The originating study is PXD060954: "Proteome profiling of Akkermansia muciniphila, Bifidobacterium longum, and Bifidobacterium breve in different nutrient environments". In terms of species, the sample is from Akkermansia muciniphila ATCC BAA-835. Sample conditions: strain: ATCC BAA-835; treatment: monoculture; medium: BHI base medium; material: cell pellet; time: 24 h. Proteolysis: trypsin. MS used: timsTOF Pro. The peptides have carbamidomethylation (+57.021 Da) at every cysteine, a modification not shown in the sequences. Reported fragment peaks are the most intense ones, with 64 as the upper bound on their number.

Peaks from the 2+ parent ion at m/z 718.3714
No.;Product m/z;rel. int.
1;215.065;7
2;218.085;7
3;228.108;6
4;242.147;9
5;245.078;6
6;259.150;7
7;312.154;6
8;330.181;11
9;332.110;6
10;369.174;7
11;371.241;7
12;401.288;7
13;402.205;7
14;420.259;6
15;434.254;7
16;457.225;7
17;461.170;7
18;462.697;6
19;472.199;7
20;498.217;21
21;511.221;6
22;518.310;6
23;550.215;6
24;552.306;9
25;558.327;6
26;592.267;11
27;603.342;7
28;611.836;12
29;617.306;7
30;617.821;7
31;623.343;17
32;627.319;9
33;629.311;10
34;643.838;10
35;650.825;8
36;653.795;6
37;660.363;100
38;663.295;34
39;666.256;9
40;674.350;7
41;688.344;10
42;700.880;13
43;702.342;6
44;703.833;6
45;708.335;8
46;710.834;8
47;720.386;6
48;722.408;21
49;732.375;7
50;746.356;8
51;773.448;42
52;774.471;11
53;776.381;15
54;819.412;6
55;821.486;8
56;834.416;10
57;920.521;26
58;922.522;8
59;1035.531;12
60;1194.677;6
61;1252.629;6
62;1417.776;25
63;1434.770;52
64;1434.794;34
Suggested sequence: ALDTDFIGSDILR, 0.99
Elemental formula: C63H102N16O22; Intensity explained: 36%; Protein: Aminomethyltransferase (gcvT, B2UNH2); Location: 258-270; Taxon: Akkermansia muciniphila; Neutral mass: 1434.728 Da; Termini: one end was not made by the enzyme
What each peak is: {"332.110": "internal-DTD", "401.288": "y3", "498.217": "b5-H2O", "603.342": "y5", "617.306": "y11-H2O++", "660.363": "y6", "663.295": "b6", "674.350": "y12-NH3++", "773.448": "y7", "776.381": "b7", "920.521": "y8", "1035.531": "y9"}